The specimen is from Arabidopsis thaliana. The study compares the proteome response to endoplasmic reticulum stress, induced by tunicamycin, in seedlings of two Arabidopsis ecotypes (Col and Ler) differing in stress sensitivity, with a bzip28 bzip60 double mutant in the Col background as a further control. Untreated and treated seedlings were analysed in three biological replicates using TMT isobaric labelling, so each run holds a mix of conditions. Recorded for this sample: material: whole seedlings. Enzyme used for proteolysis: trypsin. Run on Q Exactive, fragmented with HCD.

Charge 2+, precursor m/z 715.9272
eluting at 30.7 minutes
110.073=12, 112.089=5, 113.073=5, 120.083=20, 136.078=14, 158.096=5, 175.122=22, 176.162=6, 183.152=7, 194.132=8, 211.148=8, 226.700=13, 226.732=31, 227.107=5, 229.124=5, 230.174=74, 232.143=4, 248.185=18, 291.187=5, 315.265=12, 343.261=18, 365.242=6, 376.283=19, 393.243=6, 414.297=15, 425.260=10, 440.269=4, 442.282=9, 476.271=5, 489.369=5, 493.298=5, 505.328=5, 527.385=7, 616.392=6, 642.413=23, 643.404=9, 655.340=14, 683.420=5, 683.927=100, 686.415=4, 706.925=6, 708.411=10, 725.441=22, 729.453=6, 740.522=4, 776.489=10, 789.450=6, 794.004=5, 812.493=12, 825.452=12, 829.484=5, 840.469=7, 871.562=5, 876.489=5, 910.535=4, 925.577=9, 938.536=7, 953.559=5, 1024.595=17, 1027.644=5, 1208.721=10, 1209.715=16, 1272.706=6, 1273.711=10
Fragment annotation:
175.122	y1
232.143	y2
442.282	y4
789.450	y7
343.261	b1
414.297	b2
527.385	b3
642.413	b4
729.453	b5
876.489	b6
158.096	y1-17
425.260	y4-17
725.441	y7-64
840.469	y8-64
953.559	y9-64
1024.595	y10-64
812.493	b6-64
925.577	b7-64
315.265	a1
683.927	precursor-64^2+
706.925	precursor-18^2+
112.089	imm(R-17)
230.174	tag ion
Putative peptide: [TMT6plex]-IAIDSM[Oxidation]IPIGR
Confidence: near certain
Mods: a TMT 6/10/11-plex tag on the N-terminus and oxidation on M6
Chemical formula: C60[13C]4H112N15[15N]O18S
Cleavages seen: 9 of 10
Source protein: ATP synthase subunit alpha, chloroplastic (atpA, P56757)
Protein positions: 152-162
Precursor neutral mass: 1429.840 Da
Order taken from the database: P8-I9